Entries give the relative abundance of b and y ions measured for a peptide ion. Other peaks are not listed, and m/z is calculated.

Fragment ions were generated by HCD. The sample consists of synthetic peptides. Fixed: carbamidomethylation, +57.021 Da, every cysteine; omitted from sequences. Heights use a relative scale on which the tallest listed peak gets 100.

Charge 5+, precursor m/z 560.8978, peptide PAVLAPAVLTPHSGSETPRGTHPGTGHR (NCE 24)
(169.097, 84.0%) = b2
(175.119, 9.4%) = y1
(268.166, 66.8%) = b3
(312.664, 100.0%) = y6(2+)
(381.250, 33.0%) = b4
(425.222, 11.1%) = y12(3+)
(452.287, 48.2%) = b5
(468.236, 16.9%) = y13(3+)
(470.247, 3.7%) = y4
(516.254, 6.7%) = y15(3+)
(527.268, 11.7%) = y5
(590.951, 22.3%) = y17(3+)
(620.377, 9.7%) = b7
(623.302, 95.4%) = y18(3+)
(627.864, 8.8%) = b13(2+)
(637.329, 5.1%) = y12(2+)
(656.984, 29.3%) = y19(3+)
(694.679, 18.6%) = y20(3+)
(719.445, 12.4%) = b8
(726.387, 32.9%) = b22(3+)
(751.381, 13.8%) = y22(3+)
(783.732, 54.8%) = y23(3+)
(807.411, 22.0%) = y24(3+)
(845.105, 5.1%) = y25(3+)
(934.449, 6.2%) = y18(2+)

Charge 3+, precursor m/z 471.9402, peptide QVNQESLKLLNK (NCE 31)
(147.113, 51.1%) = y1
(228.134, 15.5%) = b2
(244.166, 2.3%) = y4(2+)
(261.156, 60.4%) = y2
(308.213, 17.5%) = y5(2+)
(342.177, 15.6%) = b3
(364.755, 8.4%) = y6(2+)
(374.240, 41.9%) = y3
(408.271, 49.7%) = y7(2+)
(470.236, 1.9%) = b4
(472.792, 42.3%) = y8(2+)
(487.324, 75.8%) = y4
(520.790, 3.8%) = b9(2+)
(536.822, 24.7%) = y9(2+)
(577.332, 26.2%) = b10(2+)
(593.843, 100.0%) = y10(2+)
(615.419, 42.0%) = y5
(634.354, 9.8%) = b11(2+)
(643.377, 12.6%) = y11(2+)
(686.310, 1.7%) = b6
(728.503, 12.4%) = y6
(815.535, 37.0%) = y7
(944.578, 24.4%) = y8
(1040.573, 2.7%) = b9
(1072.636, 1.6%) = y9

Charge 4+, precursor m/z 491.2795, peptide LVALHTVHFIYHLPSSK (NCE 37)
(147.113, 12.4%) = y1
(209.618, 3.8%) = y4(2+)
(213.160, 19.0%) = b2
(234.145, 23.0%) = y2
(284.197, 4.6%) = b3
(321.177, 21.7%) = y3
(334.690, 7.1%) = y6(2+)
(416.222, 4.9%) = y7(2+)
(418.230, 100.0%) = y4
(436.261, 5.3%) = b8(2+)
(472.764, 1.4%) = y8(2+)
(509.795, 6.9%) = b9(2+)
(522.612, 5.9%) = y13(3+)
(531.314, 24.9%) = y5
(546.298, 2.2%) = y9(2+)
(560.307, 1.5%) = y14(3+)
(583.986, 1.6%) = y15(3+)
(614.827, 8.4%) = y10(2+)
(635.388, 1.5%) = b6
(664.362, 1.8%) = y11(2+)
(668.373, 12.5%) = y6
(714.885, 3.9%) = y12(2+)
(716.398, 1.0%) = b12(2+)
(734.456, 1.1%) = b7
(783.415, 5.1%) = y13(2+)
(831.436, 15.1%) = y7
(944.520, 7.5%) = y8
(1018.583, 4.0%) = b9
(1091.588, 5.3%) = y9
(1131.667, 1.9%) = b10
(1228.647, 2.6%) = y10
(1294.731, 1.5%) = b11

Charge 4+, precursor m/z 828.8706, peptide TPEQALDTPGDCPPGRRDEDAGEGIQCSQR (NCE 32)
(175.119, 6.5%) = y1
(199.108, 35.0%) = b2
(328.150, 16.9%) = b3
(390.210, 2.4%) = y3
(456.209, 17.8%) = b4
(527.246, 11.6%) = b5
(550.240, 3.6%) = y4
(553.256, 2.4%) = y10(2+)
(640.330, 4.8%) = b6
(655.302, 2.6%) = b18(3+)
(676.649, 2.2%) = y18(3+)
(678.299, 8.9%) = y5
(729.992, 100.0%) = y19(3+)
(736.659, 5.4%) = b20(3+)
(755.357, 11.1%) = b7
(791.383, 2.8%) = y6
(819.693, 48.9%) = y22(3+)
(841.366, 6.7%) = b24(3+)
(848.404, 13.8%) = y7
(853.375, 86.0%) = y23(3+)
(856.405, 4.9%) = b8
(891.717, 60.9%) = y24(3+)
(929.412, 60.4%) = y25(3+)
(953.091, 71.6%) = y26(3+)
(965.943, 2.7%) = y17(2+)
(977.447, 2.2%) = y8
(995.777, 39.3%) = y27(3+)
(1014.469, 3.8%) = y18(2+)
(1038.792, 38.5%) = y28(3+)
(1094.484, 18.0%) = y19(2+)
(1105.505, 24.6%) = y10
(1220.532, 7.5%) = y11
(1349.575, 7.5%) = y12

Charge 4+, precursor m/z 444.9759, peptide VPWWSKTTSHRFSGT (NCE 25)
(120.066, 4.1%) = y1
(177.087, 0.2%) = y2
(197.128, 1.3%) = b2
(331.830, 0.3%) = y9(3+)
(352.677, 0.6%) = y6(2+)
(396.193, 1.3%) = y7(2+)
(404.205, 0.8%) = b10(3+)
(411.187, 0.4%) = y4
(446.717, 0.5%) = y8(2+)
(497.241, 1.8%) = y9(2+)
(527.592, 9.8%) = y13(3+)
(534.272, 0.4%) = b13(3+)
(553.279, 2.3%) = b14(3+)
(559.943, 100.0%) = y14(3+)
(561.289, 1.0%) = y10(2+)
(567.289, 1.0%) = y5
(569.287, 0.4%) = b4
(604.805, 3.8%) = y11(2+)
(605.804, 0.7%) = b10(2+)
(697.844, 14.3%) = y12(2+)
(704.347, 0.9%) = y6
(790.884, 5.5%) = y13(2+)
(791.379, 5.7%) = y7
(892.427, 0.4%) = y8
(993.475, 0.4%) = y9

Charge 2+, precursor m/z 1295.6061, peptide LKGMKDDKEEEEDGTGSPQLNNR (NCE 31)
(175.119, 6.5%) = y1
(289.162, 5.4%) = y2
(403.205, 12.5%) = y3
(516.289, 8.2%) = y4
(558.343, 13.9%) = b5
(673.370, 24.7%) = b6
(741.400, 41.8%) = y6
(788.397, 34.8%) = b7
(828.432, 10.0%) = y7
(885.454, 16.4%) = y8
(901.911, 3.8%) = y16(2+)
(916.492, 16.9%) = b8
(959.425, 3.9%) = y17(2+)
(986.501, 4.5%) = y9
(1016.938, 4.6%) = y18(2+)
(1043.523, 100.0%) = y10
(1045.535, 11.8%) = b9
(1080.986, 16.1%) = y19(2+)
(1146.506, 7.9%) = y20(2+)
(1158.550, 15.7%) = y11
(1174.577, 13.4%) = b10
(1175.017, 51.3%) = y21(2+)
(1239.064, 7.4%) = y22(2+)
(1287.592, 54.9%) = y12
(1303.620, 9.1%) = b11
(1416.635, 11.0%) = y13
(1432.662, 9.4%) = b12
(1545.678, 16.0%) = y14
(1547.689, 43.7%) = b13
(1674.720, 7.8%) = y15
(1762.780, 5.0%) = b16
(1802.815, 12.0%) = y16

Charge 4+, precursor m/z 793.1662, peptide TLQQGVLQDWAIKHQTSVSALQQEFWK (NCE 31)
(147.113, 27.9%) = y1
(215.139, 100.0%) = b2
(333.192, 47.3%) = y2
(343.198, 36.4%) = b3
(433.214, 8.7%) = y6(2+)
(471.256, 14.1%) = b4
(480.261, 36.0%) = y3
(489.756, 12.0%) = y7(2+)
(525.274, 4.3%) = y8(2+)
(528.278, 10.2%) = b5
(568.790, 2.6%) = y9(2+)
(609.303, 27.8%) = y4
(618.325, 3.6%) = y10(2+)
(627.346, 13.5%) = b6
(737.362, 48.2%) = y5
(776.394, 3.8%) = y13(2+)
(844.923, 13.3%) = y14(2+)
(865.420, 59.0%) = y6
(881.462, 7.2%) = y22(3+)
(900.470, 13.9%) = y23(3+)
(908.971, 9.4%) = y15(2+)
(943.156, 7.6%) = y24(3+)
(965.513, 12.3%) = y16(2+)
(978.504, 41.1%) = y7
(983.516, 6.1%) = b9
(1001.031, 12.0%) = y17(2+)
(1023.537, 6.2%) = y26(3+)
(1049.542, 20.1%) = y8
(1094.071, 9.5%) = y18(2+)
(1136.573, 42.5%) = y9
(1151.584, 16.6%) = y19(2+)
(1215.614, 9.7%) = y20(2+)
(1217.148, 5.9%) = b22(2+)
(1235.642, 11.2%) = y10
(1272.156, 8.3%) = y21(2+)
(1322.674, 16.3%) = y11
(1350.201, 5.0%) = y23(2+)
(1423.722, 7.9%) = y12

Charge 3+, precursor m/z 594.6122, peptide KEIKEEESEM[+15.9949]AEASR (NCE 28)
(175.119, 7.1%) = y1
(258.145, 5.0%) = b2
(262.151, 11.5%) = y2
(267.138, 2.1%) = y5(2+)
(314.687, 1.0%) = b5(2+)
(333.188, 45.6%) = y3
(340.655, 31.5%) = y6(2+)
(371.229, 23.6%) = b3
(379.208, 3.0%) = b6(2+)
(405.177, 10.0%) = y7(2+)
(443.729, 12.1%) = b7(2+)
(448.693, 11.3%) = y8(2+)
(462.231, 52.8%) = y4
(487.245, 9.2%) = b8(2+)
(499.324, 6.5%) = b4
(513.214, 2.3%) = y9(2+)
(533.268, 100.0%) = y5
(551.767, 34.1%) = b9(2+)
(577.735, 2.7%) = y10(2+)
(625.284, 33.7%) = b10(2+)
(628.366, 4.7%) = b5
(642.256, 1.5%) = y11(2+)
(660.803, 14.1%) = b11(2+)
(680.303, 51.5%) = y6
(706.304, 15.5%) = y12(2+)
(725.324, 10.3%) = b12(2+)
(757.409, 5.2%) = b6
(760.843, 2.5%) = b13(2+)
(762.846, 26.0%) = y13(2+)
(804.359, 1.2%) = b14(2+)
(809.346, 13.6%) = y7
(827.367, 39.0%) = y14(2+)
(886.452, 10.7%) = b7
(896.378, 12.8%) = y8
(973.484, 6.5%) = b8
(1025.420, 2.6%) = y9
(1102.526, 7.9%) = b9
(1154.463, 1.9%) = y10
(1283.506, 1.6%) = y11

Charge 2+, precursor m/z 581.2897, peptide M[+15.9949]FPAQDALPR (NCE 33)
(175.119, 2.8%) = y1
(272.172, 9.9%) = y2
(295.111, 6.9%) = b2
(350.193, 0.6%) = y6(2+)
(385.256, 2.9%) = y3
(392.164, 2.2%) = b3
(434.238, 24.4%) = y8(2+)
(456.293, 15.7%) = y4
(507.772, 2.0%) = y9(2+)
(571.320, 8.1%) = y5
(699.378, 14.0%) = y6
(770.416, 15.0%) = y7
(867.468, 100.0%) = y8
(1014.537, 3.7%) = y9